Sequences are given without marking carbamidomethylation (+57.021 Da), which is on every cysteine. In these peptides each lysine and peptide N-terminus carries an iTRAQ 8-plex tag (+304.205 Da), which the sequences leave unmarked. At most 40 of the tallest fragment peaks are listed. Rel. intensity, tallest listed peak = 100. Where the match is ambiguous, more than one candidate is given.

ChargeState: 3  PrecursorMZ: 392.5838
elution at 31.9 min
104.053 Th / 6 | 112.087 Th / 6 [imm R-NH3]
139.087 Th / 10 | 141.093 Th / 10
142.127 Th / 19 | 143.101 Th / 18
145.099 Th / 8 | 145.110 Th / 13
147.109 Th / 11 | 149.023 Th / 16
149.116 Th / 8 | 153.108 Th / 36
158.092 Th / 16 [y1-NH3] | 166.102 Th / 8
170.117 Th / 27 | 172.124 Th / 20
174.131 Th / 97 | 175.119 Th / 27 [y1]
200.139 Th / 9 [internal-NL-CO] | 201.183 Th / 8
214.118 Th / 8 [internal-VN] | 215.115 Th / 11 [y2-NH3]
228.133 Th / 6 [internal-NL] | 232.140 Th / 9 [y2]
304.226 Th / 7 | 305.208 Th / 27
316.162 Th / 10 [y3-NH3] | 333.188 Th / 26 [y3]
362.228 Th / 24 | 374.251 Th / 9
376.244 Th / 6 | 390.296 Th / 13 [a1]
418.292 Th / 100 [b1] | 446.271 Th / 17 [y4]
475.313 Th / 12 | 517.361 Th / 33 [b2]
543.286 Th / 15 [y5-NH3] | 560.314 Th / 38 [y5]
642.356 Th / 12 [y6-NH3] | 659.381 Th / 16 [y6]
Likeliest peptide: IVVNLTGR
Assignment confidence: very high
Chemical formula: C45[13C]7H94N15[15N]O14
Precursor mass error: -3.8 ppm
Share of listed intensity explained: 48%
Bond coverage: 7 of 7

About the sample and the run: Peptides were generated by digestion with trypsin. Instrument = Q Exactive.